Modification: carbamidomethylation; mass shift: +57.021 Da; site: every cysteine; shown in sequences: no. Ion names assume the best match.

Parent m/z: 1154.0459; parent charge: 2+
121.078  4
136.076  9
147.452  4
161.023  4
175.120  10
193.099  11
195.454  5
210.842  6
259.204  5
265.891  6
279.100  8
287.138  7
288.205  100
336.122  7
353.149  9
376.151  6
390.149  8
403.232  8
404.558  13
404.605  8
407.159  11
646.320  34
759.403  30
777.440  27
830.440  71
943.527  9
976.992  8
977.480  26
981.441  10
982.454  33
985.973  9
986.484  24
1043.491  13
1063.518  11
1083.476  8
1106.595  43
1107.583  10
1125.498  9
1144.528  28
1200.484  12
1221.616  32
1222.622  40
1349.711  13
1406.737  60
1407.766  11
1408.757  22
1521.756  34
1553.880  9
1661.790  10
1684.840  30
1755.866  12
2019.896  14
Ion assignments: 175.120 = y1+ | 288.205 = y2+ | 403.232 = y3+ | 646.320 = y5+ | 759.403 = y6+ | 830.440 = y7+ | 943.527 = y8+ | 1106.595 = y9+ | 1221.616 = y10+ | 1349.711 = y11+ | 1406.737 = y12+ | 1521.756 = y13+ | 1684.840 = y14+ | 1755.866 = y15+ | 985.973 = y17++ | 1043.491 = y18++ | 336.122 = b3+ | 1200.484 = b11+ | 977.480 = y17-NH3++ | 193.099 = a2+ | 1144.528 = p-H2O++ | 279.100 = internal YD | 287.138 = internal QSA | 407.159 = internal YDQ | 136.076 = immonium Y | 986.484 = y17++ 13C | 1222.622 = y10+ 13C
Candidate: GYDQSAYDGKDYIALNEDLR with an M+1 precursor [0.90]
Modified residues: none
Chemical formula: C100H148N26O37
Theoretical neutral mass: 2305.0499 Da
Share of listed intensity explained: 73%
Bond coverage: 16 of 19
Residues whose order the peaks leave open: G1-Y2, Q4-S5, N16-E17

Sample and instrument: This one is from Homo sapiens. Fragmented using HCD.